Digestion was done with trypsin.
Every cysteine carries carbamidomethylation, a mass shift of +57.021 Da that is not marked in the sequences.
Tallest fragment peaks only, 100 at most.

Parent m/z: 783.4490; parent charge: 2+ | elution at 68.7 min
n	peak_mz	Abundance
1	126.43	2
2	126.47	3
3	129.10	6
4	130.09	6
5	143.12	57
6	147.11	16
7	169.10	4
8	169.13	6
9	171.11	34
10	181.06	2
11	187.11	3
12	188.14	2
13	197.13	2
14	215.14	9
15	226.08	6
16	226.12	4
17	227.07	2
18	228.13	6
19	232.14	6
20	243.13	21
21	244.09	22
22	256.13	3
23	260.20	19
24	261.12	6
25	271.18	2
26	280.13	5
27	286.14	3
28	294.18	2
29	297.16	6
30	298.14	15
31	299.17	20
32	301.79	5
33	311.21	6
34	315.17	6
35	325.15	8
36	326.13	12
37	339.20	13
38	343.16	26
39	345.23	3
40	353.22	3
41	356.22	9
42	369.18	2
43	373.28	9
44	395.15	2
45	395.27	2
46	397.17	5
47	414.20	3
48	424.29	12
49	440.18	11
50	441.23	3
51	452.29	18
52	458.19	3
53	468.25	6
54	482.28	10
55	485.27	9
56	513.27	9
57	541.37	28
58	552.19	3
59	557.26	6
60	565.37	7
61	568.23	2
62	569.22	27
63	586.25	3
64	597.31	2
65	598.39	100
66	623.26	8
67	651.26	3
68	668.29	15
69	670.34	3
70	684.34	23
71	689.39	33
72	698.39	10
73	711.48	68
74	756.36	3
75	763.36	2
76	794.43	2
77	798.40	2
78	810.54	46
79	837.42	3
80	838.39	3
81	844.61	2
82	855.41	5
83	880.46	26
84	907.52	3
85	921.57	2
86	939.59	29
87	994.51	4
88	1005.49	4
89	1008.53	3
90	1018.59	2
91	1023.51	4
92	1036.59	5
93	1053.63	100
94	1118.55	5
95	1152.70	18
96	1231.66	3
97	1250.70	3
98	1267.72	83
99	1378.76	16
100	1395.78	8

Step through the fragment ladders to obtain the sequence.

From precursor m/z 783.4490 and charge 2+, the neutral mass comes to 1564.883 Da.

Starting from water plus a proton (19.018), the y series reads from the C-terminus:
y1 147.11: +128.09 = K
y2 260.20: +113.09 = L/I
y3 373.28: +113.08 = L/I
y5 541.37: +168.09 = a gap that fits A + P (order open)
y6 598.39: +57.02 = G
y7 711.48: +113.09 = L/I
y8 810.54: +99.06 = V
y9 939.59: +129.05 = E
y10 1053.63: +114.04 = N
y11 1152.70: +99.07 = V
y12 1267.72: +115.02 = a gap consistent with D
y13 1395.78: +128.06 = Q
Taking the last y ion from MH+ leaves 170.11 = a gap that fits A + V, or G + L/I (order open)

With a proton (1.007) as the starting point, the b ladder from the N-terminus reads:
b2 171.11: +170.10 = a gap that fits A + V, or G + L/I (order open)
b3 299.17: +128.06 = Q
b4 414.20: +115.03 = a gap consistent with D
b5 513.27: +99.07 = V
b7 756.36: +243.09 = a gap that fits D + Q, or E + N, or G + W (order open)
b8 855.41: +99.05 = V

Result: (170.10 Da)Q(115.03 Da)VNEVLG(168.09 Da)LLK, incomplete where a mass is shown. Leu and Ile weigh the same, so both are written L.

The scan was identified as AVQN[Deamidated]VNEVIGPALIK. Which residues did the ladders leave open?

- AV: calculated 170.106, observed 170.10
- N[Deamidated]: calculated 115.027, observed 115.03
- PA: calculated 168.090, observed 168.09
Peptide mass: 1564.882 Da (calculated).

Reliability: very high, 99%
Identified fragments: y1 (147.11), y2 (260.20), y3 (373.28), y5 (541.37), y6 (598.39), y7 (711.48), y8 (810.54), y9 (939.59), y10 (1053.63), y11 (1152.70), y12 (1267.72), y13 (1395.78), y13(2+) (698.39), b2 (171.11), b3 (299.17), b4 (414.20), b5 (513.27), b7 (756.36), b8 (855.41), y1-H2O (129.10), y1-NH3 (130.09), y9-H2O (921.57), y10-NH3 (1036.59), y12-NH3 (1250.70), y13-NH3 (1378.76), y13-H2O(2+) (689.39), b4-NH3 (397.17), b8-H2O (837.42), b8-NH3 (838.39), a2 (143.12), a3 (271.18), a5 (485.27), internal-PA (169.10), internal-GPA (226.12), internal-VQ (228.13), internal-QN[Deamidated] (244.09), internal-IGPA (339.20), internal-VQN[Deamidated] (343.16), internal-N[Deamidated]VNE (458.19)